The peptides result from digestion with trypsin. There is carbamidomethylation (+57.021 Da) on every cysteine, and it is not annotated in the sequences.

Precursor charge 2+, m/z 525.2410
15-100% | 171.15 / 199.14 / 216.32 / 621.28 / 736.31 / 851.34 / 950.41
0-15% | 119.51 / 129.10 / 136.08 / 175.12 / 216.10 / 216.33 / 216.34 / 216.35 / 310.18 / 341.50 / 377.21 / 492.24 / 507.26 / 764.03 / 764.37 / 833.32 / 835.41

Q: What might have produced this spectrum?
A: VVDDEDTTR
How sure: 99%

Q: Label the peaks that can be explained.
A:
171.15 → a2
175.12 → y1
199.14 → b2
377.21 → y3
492.24 → y4
621.28 → y5
736.31 → y6
833.32 → y7-H2O
851.34 → y7
950.41 → y8

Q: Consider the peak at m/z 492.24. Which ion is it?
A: The peak at m/z 492.24 belongs to y4, i.e. the last 4 residues (DTTR), charge 1+.

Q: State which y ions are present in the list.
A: y1, y3, y4, y5, y6, y7 and y8.

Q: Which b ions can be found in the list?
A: b2.

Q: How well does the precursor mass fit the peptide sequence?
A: The computed m/z is 525.2409; the error is therefore +0.2 ppm.